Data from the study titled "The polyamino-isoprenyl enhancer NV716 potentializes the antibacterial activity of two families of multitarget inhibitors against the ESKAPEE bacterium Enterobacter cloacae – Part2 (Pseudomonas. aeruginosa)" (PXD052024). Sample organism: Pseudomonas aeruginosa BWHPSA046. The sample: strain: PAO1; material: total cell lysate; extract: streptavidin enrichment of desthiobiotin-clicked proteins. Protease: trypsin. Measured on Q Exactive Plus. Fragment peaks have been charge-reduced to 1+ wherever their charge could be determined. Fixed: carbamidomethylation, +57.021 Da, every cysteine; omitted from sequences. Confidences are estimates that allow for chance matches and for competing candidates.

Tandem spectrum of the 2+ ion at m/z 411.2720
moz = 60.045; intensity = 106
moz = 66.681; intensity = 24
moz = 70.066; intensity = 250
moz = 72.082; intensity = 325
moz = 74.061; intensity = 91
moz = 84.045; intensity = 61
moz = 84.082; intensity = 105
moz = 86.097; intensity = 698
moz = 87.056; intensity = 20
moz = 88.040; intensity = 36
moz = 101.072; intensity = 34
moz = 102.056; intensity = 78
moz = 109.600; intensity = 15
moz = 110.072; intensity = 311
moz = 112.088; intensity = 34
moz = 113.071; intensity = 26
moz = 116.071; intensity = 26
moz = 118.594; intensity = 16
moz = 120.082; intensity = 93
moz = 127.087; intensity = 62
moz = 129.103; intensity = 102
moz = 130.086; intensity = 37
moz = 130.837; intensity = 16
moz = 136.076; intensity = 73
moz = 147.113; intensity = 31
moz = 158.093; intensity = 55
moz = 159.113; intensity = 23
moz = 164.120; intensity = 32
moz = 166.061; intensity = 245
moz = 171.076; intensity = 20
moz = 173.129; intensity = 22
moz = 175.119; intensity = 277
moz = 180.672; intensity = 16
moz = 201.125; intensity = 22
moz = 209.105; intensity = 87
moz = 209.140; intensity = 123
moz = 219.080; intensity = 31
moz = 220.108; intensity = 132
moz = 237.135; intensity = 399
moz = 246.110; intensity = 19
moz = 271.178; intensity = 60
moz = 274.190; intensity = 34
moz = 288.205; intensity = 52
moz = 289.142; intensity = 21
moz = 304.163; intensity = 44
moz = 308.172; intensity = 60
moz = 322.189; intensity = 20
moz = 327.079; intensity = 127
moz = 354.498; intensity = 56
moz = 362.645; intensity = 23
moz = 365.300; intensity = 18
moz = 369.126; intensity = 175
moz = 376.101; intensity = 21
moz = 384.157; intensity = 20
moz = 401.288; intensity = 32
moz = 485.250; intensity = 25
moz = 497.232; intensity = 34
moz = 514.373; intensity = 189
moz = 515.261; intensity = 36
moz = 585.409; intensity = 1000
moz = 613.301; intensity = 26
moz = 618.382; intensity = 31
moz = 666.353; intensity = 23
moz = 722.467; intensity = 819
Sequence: VHALILR - 99%
Molecular formula: C38H68N12O8 | Calculated monoisotopic mass: 820.5283 Da | Matched intensity: 64% | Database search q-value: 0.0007 | Order not fixed by the main ion series: none
Peaks accounted for:
moz = 60.045; intensity = 106; ann = unassigned
moz = 66.681; intensity = 24; ann = unassigned
moz = 70.066; intensity = 250; ann = unassigned
moz = 72.082; intensity = 325; ann = imm(V)
moz = 74.061; intensity = 91; ann = unassigned
moz = 84.045; intensity = 61; ann = unassigned
moz = 84.082; intensity = 105; ann = unassigned
moz = 86.097; intensity = 698; ann = imm(L/I)
moz = 87.056; intensity = 20; ann = unassigned
moz = 88.040; intensity = 36; ann = unassigned
moz = 101.072; intensity = 34; ann = unassigned
moz = 102.056; intensity = 78; ann = unassigned
moz = 109.600; intensity = 15; ann = unassigned
moz = 110.072; intensity = 311; ann = imm(H)
moz = 112.088; intensity = 34; ann = imm(R-NH3)
moz = 113.071; intensity = 26; ann = unassigned
moz = 116.071; intensity = 26; ann = unassigned
moz = 118.594; intensity = 16; ann = unassigned
moz = 120.082; intensity = 93; ann = unassigned
moz = 127.087; intensity = 62; ann = unassigned
moz = 129.103; intensity = 102; ann = unassigned
moz = 130.086; intensity = 37; ann = unassigned
moz = 130.837; intensity = 16; ann = unassigned
moz = 136.076; intensity = 73; ann = unassigned
moz = 147.113; intensity = 31; ann = unassigned
moz = 158.093; intensity = 55; ann = y1-NH3
moz = 159.113; intensity = 23; ann = unassigned
moz = 164.120; intensity = 32; ann = unassigned
moz = 166.061; intensity = 245; ann = unassigned
moz = 171.076; intensity = 20; ann = unassigned
moz = 173.129; intensity = 22; ann = unassigned
moz = 175.119; intensity = 277; ann = y1
moz = 180.672; intensity = 16; ann = unassigned
moz = 201.125; intensity = 22; ann = unassigned
moz = 209.105; intensity = 87; ann = internal HA
moz = 209.140; intensity = 123; ann = a2
moz = 219.080; intensity = 31; ann = unassigned
moz = 220.108; intensity = 132; ann = unassigned
moz = 237.135; intensity = 399; ann = b2
moz = 246.110; intensity = 19; ann = unassigned
moz = 271.178; intensity = 60; ann = y2-NH3
moz = 274.190; intensity = 34; ann = unassigned
moz = 288.205; intensity = 52; ann = y2
moz = 289.142; intensity = 21; ann = unassigned
moz = 304.163; intensity = 44; ann = unassigned
moz = 308.172; intensity = 60; ann = b3
moz = 322.189; intensity = 20; ann = internal HAL
moz = 327.079; intensity = 127; ann = unassigned
moz = 354.498; intensity = 56; ann = unassigned
moz = 362.645; intensity = 23; ann = unassigned
moz = 365.300; intensity = 18; ann = unassigned
moz = 369.126; intensity = 175; ann = unassigned
moz = 376.101; intensity = 21; ann = unassigned
moz = 384.157; intensity = 20; ann = unassigned
moz = 401.288; intensity = 32; ann = y3
moz = 485.250; intensity = 25; ann = unassigned
moz = 497.232; intensity = 34; ann = unassigned
moz = 514.373; intensity = 189; ann = y4
moz = 515.261; intensity = 36; ann = unassigned
moz = 585.409; intensity = 1000; ann = y5
moz = 613.301; intensity = 26; ann = unassigned
moz = 618.382; intensity = 31; ann = unassigned
moz = 666.353; intensity = 23; ann = unassigned
moz = 722.467; intensity = 819; ann = y6